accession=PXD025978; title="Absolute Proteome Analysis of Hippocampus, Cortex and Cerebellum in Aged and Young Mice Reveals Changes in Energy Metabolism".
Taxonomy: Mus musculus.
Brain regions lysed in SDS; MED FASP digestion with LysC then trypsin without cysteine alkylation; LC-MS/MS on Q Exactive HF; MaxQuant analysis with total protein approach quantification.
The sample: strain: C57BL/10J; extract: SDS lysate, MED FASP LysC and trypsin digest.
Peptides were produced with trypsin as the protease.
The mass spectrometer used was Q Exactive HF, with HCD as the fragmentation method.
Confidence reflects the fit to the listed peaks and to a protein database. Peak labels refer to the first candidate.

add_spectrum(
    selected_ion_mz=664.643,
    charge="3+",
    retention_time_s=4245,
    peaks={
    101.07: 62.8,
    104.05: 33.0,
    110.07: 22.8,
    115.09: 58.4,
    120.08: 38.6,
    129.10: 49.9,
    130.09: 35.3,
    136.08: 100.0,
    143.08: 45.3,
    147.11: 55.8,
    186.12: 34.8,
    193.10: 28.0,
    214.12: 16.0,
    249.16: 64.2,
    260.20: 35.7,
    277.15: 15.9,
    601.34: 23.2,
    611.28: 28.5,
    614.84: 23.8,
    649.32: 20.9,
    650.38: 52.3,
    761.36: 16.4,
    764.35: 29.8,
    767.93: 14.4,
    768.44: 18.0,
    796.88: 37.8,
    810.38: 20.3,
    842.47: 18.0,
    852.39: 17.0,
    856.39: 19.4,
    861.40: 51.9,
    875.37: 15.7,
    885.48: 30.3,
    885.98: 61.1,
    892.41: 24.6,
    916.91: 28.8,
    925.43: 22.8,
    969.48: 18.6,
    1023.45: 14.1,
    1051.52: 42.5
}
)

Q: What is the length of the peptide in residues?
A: 17 residues in total.

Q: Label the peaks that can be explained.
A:
  101.07 imm(Q)
  104.05 imm(M)
  115.09 a_2
  129.10 y_1-H2O
  130.09 y_1-NH3
  143.08 b_2
  147.11 y_1
  260.20 y_2
  649.32 y_5
  761.36 y_12^2
  764.35 y_6
  796.88 y_13^2
  852.39 y_14-H2O^2
  856.39 b_8
  861.40 y_14^2
  875.37 y_7-NH3
  892.41 y_7
  916.91 y_15-NH3^2
  925.43 y_15^2
  969.48 b_9
  1023.45 y_8

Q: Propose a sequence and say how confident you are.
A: AAQEANRDLMQDMEELK
Probability correct: 99%
Competing matches: n/a

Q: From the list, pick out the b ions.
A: b2, b8 and b9.